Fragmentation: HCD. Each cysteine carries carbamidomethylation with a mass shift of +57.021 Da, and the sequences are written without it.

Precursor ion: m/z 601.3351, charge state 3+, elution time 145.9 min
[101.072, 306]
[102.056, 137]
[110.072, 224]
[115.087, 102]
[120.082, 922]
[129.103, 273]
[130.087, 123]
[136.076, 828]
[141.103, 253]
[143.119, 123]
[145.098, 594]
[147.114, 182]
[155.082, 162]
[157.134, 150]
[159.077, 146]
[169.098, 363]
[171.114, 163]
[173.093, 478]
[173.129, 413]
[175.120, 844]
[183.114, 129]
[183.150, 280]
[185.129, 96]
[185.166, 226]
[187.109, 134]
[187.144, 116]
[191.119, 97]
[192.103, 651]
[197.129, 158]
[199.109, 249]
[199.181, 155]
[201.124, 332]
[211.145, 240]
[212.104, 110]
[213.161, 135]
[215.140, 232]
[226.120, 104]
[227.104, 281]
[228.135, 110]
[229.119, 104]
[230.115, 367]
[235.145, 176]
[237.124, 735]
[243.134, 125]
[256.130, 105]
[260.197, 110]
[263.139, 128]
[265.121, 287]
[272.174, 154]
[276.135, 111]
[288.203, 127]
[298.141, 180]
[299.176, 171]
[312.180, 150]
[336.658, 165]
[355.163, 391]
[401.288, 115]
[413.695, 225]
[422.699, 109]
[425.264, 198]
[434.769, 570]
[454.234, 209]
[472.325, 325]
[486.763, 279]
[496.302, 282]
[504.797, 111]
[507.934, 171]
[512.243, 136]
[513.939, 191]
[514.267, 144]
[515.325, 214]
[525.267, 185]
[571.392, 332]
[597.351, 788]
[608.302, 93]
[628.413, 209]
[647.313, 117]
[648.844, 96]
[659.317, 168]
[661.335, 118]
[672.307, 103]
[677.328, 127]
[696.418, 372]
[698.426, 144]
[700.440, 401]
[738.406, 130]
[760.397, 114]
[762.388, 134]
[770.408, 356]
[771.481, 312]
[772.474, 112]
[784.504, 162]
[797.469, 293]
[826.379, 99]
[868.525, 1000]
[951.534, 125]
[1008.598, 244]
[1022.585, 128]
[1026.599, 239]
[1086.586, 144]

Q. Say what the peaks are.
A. 868.525 [y8] | 120.082 [Imm-F] | 175.120 [y1] | 145.098 [a2] | 434.769 [y8²⁺] | 173.093 [b2] | 700.440 [y6] | 230.115 [b3] | 571.392 [y5] | 472.325 [y4] | 771.481 [y7] | 1008.598 [y10-H2O] | 1026.599 [y10] | 298.141 [int. PAE] | 659.317 [b8-H2O] | 155.082 [b2-H2O] | 102.056 [Imm-E] | 512.243 [b7-H2O] | 288.203 [y2] | 677.328 [b8] | 401.288 [y3] | 276.135 [int. GAF] | 504.797 [y10-H2O²⁺] | 212.104 [b3-H2O] | 256.130 [int. GTP]

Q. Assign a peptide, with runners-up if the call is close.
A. TAGATGAFVGTPAEVALIR - 99%

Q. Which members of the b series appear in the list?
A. b2, b3 and b8.

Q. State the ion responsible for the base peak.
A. The signal at m/z 868.525 corresponds to y8, namely the last 8 residues (PAEVALIR), charge 1+.